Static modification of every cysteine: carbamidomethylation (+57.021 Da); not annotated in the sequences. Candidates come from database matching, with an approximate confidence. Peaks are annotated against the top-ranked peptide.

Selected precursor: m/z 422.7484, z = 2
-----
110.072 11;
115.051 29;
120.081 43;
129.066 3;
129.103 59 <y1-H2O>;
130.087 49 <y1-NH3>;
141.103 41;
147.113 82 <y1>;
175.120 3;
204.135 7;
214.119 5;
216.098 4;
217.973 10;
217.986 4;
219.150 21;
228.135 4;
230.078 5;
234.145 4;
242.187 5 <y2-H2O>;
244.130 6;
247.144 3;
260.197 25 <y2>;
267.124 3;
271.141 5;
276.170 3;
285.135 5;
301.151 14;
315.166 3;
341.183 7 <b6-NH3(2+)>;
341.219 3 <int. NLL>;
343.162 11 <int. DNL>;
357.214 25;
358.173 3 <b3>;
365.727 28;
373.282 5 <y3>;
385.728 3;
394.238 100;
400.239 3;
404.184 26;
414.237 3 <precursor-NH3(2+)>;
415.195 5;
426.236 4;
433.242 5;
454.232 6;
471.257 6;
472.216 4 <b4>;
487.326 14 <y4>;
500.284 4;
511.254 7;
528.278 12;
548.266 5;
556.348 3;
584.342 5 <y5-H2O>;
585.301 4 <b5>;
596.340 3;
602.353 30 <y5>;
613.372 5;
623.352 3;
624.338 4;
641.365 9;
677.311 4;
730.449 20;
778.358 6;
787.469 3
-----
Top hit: KNDNLLK
Confidence: 55%
Could also be: NKDNLLK 40%
These differ by one swap of neighbours.

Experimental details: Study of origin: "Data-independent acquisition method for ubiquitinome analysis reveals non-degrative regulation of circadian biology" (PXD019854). Species sampled: Homo sapiens. Sample conditions: strain: U2OS; material: cells; treatment: MG132 (proteasome inhibitor); dose: 10 µM; time: 4 h; medium: DMEM with 10% fetal bovine serum; extract: diGly (K-ε-GG) antibody enrichment; fraction: pool P1. Protein cleavage by trypsin. Instrument and fragmentation method: Q Exactive, HCD.